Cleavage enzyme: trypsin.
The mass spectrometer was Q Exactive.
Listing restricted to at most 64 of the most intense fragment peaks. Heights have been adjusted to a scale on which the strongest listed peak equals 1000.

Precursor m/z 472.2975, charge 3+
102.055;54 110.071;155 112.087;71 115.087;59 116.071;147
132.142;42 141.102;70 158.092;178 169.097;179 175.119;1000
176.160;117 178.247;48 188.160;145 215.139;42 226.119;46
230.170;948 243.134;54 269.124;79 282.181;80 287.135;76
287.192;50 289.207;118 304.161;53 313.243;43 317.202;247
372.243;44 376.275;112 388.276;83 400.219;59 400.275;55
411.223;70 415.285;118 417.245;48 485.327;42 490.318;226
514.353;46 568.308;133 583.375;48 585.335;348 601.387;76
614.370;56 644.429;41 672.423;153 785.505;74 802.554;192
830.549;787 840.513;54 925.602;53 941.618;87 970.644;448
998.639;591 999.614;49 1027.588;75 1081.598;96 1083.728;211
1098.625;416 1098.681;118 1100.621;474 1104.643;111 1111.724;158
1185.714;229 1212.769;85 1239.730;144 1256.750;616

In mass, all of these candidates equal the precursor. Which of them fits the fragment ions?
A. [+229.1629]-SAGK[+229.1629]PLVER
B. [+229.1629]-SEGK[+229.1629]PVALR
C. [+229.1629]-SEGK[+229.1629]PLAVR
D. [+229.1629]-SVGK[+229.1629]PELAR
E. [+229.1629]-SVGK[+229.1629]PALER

Candidate E. The counts of b and y ions that match are 5 for A, 4 for B, 4 for C, 6 for D and 10 for E.

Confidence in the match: 99%
Assigned peaks: 175.119 = y1 | 304.161 = y2 | 417.245 = y3 | 585.335 = y5 | 999.614 = y7 | 1098.681 = y8 | 317.202 = b1 | 830.549 = b4 | 998.639 = b6 | 1111.724 = b7 | 158.092 = y1-NH3 | 287.135 = y2-NH3 | 400.219 = y3-NH3 | 568.308 = y5-NH3 | 289.207 = a1 | 388.276 = a2 | 802.554 = a4 | 970.644 = a6 | 1083.728 = a7 | 282.181 = internal PAL | 411.223 = internal PALE | 514.353 = internal VGK[+229.1629] | 583.375 = internal GK[+229.1629]PA | 102.055 = imm(E) | 112.087 = imm(R-NH3) | 230.170 = cleaved tag